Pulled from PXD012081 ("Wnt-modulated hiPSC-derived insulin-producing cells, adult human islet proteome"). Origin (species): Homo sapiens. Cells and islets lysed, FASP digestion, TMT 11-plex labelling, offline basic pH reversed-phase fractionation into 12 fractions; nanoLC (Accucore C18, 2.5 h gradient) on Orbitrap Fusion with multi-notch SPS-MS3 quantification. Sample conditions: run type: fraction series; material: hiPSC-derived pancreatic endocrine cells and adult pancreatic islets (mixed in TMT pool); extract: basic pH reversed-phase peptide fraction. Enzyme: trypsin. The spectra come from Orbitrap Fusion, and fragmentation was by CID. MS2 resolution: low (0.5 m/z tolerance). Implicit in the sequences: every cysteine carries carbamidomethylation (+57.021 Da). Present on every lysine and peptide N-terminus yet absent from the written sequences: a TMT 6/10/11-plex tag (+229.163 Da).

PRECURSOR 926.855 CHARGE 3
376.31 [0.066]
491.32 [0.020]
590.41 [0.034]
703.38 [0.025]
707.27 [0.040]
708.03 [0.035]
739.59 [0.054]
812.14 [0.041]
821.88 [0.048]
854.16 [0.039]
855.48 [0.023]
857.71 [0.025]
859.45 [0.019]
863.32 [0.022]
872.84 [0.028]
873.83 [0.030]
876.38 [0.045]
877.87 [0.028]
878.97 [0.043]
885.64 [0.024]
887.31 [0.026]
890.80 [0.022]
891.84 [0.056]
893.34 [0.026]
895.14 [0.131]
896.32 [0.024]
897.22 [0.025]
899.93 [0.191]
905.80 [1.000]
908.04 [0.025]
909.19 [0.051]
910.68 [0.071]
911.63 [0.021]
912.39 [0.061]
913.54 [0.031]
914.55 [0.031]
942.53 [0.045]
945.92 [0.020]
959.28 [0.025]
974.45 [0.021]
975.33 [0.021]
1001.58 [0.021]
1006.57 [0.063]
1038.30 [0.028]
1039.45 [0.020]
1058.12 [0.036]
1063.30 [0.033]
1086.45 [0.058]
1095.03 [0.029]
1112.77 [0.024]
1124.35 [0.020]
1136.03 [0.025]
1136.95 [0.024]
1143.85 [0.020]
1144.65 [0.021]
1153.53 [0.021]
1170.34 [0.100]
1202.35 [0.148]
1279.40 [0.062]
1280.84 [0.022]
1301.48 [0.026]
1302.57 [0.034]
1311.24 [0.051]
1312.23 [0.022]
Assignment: M[Oxidation]MVGNNLKDTQLQQIVDK
Estimated probability: 0.65
Close rivals: MM[Oxidation]VGNNLKDTQLQQIVDK (0.35)
The site of the modification is ambiguous.
Taxon: Homo sapiens
Precursor neutral mass: 2777.543 Da
Ions assigned (best match): 376.31 = y1; 491.32 = y2; 590.41 = y3; 703.38 = y4; 1058.12 = y14++; 739.59 = b9++; 854.16 = b11++; 910.68 = b12++; 1144.65 = b16++; 1202.35 = b17++